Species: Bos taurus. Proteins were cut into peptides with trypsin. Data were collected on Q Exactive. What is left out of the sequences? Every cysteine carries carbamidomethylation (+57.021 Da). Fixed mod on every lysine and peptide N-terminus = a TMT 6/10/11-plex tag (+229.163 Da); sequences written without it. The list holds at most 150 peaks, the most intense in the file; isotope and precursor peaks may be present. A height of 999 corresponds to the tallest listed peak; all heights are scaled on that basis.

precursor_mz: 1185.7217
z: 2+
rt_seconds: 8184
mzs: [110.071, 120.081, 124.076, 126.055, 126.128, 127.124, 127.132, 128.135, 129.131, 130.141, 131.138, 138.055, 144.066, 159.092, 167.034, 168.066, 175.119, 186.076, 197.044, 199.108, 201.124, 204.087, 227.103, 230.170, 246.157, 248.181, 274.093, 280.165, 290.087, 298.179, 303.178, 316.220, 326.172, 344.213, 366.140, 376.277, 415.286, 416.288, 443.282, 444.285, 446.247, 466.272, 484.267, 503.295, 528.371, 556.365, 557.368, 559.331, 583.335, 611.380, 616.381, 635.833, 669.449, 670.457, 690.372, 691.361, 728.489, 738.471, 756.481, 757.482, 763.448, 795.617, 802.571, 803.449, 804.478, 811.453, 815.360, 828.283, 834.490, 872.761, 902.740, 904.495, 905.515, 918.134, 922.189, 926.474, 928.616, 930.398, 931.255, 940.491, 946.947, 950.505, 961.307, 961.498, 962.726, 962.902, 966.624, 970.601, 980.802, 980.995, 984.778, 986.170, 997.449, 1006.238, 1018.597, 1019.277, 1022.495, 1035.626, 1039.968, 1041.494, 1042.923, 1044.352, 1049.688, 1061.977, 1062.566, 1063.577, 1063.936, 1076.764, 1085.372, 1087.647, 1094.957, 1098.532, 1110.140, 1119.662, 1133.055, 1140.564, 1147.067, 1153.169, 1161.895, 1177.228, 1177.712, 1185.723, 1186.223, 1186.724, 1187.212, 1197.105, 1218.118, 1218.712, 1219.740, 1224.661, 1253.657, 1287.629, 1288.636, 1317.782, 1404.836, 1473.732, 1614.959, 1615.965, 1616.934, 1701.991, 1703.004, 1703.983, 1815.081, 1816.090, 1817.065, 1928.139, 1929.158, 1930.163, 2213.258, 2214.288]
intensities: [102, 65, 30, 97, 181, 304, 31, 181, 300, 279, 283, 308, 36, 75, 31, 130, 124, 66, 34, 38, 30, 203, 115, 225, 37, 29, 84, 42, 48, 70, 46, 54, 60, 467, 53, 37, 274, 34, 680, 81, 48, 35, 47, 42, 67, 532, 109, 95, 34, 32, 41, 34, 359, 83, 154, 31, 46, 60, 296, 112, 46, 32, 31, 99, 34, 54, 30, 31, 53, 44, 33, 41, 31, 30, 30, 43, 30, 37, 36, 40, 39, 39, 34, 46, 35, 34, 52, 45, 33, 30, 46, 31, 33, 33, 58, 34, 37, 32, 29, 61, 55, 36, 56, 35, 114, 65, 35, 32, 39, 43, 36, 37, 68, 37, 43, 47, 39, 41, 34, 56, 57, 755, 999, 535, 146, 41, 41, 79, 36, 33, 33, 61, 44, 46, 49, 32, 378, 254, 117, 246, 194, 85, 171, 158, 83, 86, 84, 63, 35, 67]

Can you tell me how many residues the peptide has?
Its length is 21 residues.

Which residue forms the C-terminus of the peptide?
Residue: arginine (R).

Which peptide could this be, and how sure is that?
NVILSPLSVSIALAFLSLGAR
Estimated confidence: almost certain
Runners-up: none

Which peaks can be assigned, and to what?
Imm-F at 120.081, reporter ion at 126.128, reporter ion at 127.124, reporter ion at 127.132, reporter ion at 128.135, reporter ion at 129.131, reporter ion at 130.141, reporter ion at 131.138, y1+ at 175.119, LS internal at 201.124, whole tag at 230.170, y2+ at 246.157, LSP-H2O internal at 280.165, LSP internal at 298.179, y3+ at 303.178, a1+ at 316.220, b1+ at 344.213, a2+ at 415.286, a2+ isotope at 416.288, b2+ at 443.282, b2+ isotope at 444.285, y5+ at 503.295, a3+ at 528.371, b3+ at 556.365, b3+ isotope at 557.368, y6+ at 616.381, b4+ at 669.449, b4+ isotope at 670.457, a5+ at 728.489, b5-H2O+ at 738.471, b5+ at 756.481, b5+ isotope at 757.482, y7+ at 763.448, y8+ at 834.490, b7+ at 966.624, y10+ at 1018.597, b8-H2O+ at 1035.626, prec++ at 1185.723, prec++ isotope at 1186.223, prec++ 2nd isotope at 1186.724, y12+ at 1218.712, y13+ at 1317.782, y14+ at 1404.836, y16+ at 1614.959, y16+ isotope at 1615.965, y17+ at 1701.991, y17+ isotope at 1703.004, y18+ at 1815.081, y18+ isotope at 1816.090, y19+ at 1928.139, y19+ isotope at 1929.158, y19+ 2nd isotope at 1930.163

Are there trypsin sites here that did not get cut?
No.

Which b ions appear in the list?
b1, b2, b3, b4, b5 and b7.

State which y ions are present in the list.
y1, y2, y3, y5, y6, y7, y8, y10, y12, y13, y14, y16, y17, y18 and y19.